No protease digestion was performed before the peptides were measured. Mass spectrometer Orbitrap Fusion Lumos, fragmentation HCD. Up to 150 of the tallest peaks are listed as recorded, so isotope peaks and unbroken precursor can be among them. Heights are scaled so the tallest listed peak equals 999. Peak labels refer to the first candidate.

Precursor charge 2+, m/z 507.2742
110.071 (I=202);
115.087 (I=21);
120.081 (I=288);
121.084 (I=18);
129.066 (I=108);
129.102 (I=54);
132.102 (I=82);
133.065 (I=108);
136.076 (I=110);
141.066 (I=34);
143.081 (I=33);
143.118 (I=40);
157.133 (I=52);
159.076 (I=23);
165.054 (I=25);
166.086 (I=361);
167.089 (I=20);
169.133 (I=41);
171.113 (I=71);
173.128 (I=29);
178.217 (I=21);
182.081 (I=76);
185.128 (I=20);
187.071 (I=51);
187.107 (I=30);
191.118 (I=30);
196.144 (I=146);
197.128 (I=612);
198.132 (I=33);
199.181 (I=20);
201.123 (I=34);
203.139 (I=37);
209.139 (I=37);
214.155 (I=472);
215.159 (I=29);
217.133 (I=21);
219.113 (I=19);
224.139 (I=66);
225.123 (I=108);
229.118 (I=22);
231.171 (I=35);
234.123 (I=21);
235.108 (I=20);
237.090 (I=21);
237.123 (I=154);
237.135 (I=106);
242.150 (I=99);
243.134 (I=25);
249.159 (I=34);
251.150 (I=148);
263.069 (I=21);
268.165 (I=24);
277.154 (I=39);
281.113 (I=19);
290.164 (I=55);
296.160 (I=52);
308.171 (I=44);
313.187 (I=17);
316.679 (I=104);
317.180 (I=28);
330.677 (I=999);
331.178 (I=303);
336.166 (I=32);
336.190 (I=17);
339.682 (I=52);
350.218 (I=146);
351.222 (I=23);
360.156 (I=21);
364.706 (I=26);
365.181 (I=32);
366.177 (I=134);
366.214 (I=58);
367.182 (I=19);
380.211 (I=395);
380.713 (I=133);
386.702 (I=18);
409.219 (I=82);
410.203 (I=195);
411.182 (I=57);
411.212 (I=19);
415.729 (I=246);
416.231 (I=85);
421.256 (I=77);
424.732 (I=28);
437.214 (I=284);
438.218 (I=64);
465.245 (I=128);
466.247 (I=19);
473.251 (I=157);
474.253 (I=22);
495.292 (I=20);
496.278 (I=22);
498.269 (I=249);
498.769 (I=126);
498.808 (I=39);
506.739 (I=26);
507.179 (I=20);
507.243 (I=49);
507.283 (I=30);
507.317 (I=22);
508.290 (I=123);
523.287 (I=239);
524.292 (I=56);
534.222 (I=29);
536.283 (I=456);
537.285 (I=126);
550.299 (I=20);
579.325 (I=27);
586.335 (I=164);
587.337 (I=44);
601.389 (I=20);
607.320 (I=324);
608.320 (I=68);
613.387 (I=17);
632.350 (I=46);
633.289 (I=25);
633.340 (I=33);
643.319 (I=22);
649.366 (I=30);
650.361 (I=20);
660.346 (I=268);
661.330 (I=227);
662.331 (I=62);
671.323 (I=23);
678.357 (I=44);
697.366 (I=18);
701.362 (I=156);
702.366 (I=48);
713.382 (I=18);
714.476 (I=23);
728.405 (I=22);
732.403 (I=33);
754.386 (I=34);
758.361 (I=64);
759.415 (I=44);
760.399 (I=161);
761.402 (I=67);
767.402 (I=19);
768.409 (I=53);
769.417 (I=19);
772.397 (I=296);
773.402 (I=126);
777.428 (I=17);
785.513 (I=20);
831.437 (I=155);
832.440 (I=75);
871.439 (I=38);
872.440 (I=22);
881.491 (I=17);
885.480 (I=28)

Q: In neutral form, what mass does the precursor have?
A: (m/z − 1.00728) × 2 = 1012.534 Da.

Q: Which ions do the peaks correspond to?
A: 110.071 [H immonium] | 120.081 [F immonium] | 121.084 [F immonium isotope] | 143.118 [internal-VA-CO] | 157.133 [internal-IA-CO] | 159.076 [internal-AD-CO] | 166.086 [y1] | 167.089 [y1 isotope] | 171.113 [internal-VA] | 185.128 [internal-IA] | 187.071 [internal-AD] | 201.123 [internal-DI-CO] | 209.139 [internal-HV-CO] | 214.155 [a2] | 215.159 [a2 isotope] | 219.113 [y2-H2O] | 224.139 [b2-H2O] | 225.123 [b2-NH3] | 229.118 [internal-DI] | 237.123 [y2] | 237.135 [internal-HV] | 242.150 [b2] | 251.150 [internal-IH] | 296.160 [b3-NH3] | 308.171 [internal-HVA] | 313.187 [b3] | 330.677 [b6-H2O(2+)] | 331.178 [b6-H2O(2+) isotope] | 336.190 [y3] | 339.682 [b6(2+)] | 350.218 [internal-IHV] | 351.222 [internal-IHV isotope] | 366.177 [internal-DIH] | 367.182 [internal-DIH isotope] | 380.211 [b7-H2O(2+)] | 380.713 [b7-H2O(2+) isotope] | 386.702 [y7(2+)] | 410.203 [b4-H2O] | 415.729 [b8-H2O(2+)] | 416.231 [b8-H2O(2+) isotope] | 421.256 [internal-IHVA] | 424.732 [b8(2+)] | 437.214 [internal-ADIH] | 438.218 [internal-ADIH isotope] | 465.245 [internal-DIHV] | 466.247 [internal-DIHV isotope] | 473.251 [y4] | 474.253 [y4 isotope] | 498.269 [precursor-H2O(2+)] | 498.769 [precursor-H2O(2+) isotope] | 523.287 [b5-H2O] | 524.292 [b5-H2O isotope] | 586.335 [y5] | 587.337 [y5 isotope] | 650.361 [a6] | 660.346 [b6-H2O] | 661.330 [b6-NH3] | 662.331 [b6-NH3 isotope] | 678.357 [b6] | 701.362 [y6] | 702.366 [y6 isotope] | 754.386 [y7-H2O] | 759.415 [b7-H2O] | 760.399 [b7-NH3] | 761.402 [b7-NH3 isotope] | 772.397 [y7] | 773.402 [y7 isotope] | 777.428 [b7] | 831.437 [b8-NH3] | 832.440 [b8-NH3 isotope] | 885.480 [y8]

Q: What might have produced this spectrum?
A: {"QIADIHVAF": "99%"}

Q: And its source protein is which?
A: Nesprin-1 (SYNE1, Q8NF91), residues 900 to 908.

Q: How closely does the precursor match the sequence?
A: The m/z calculates to 507.2744, so the error is -0.3 ppm.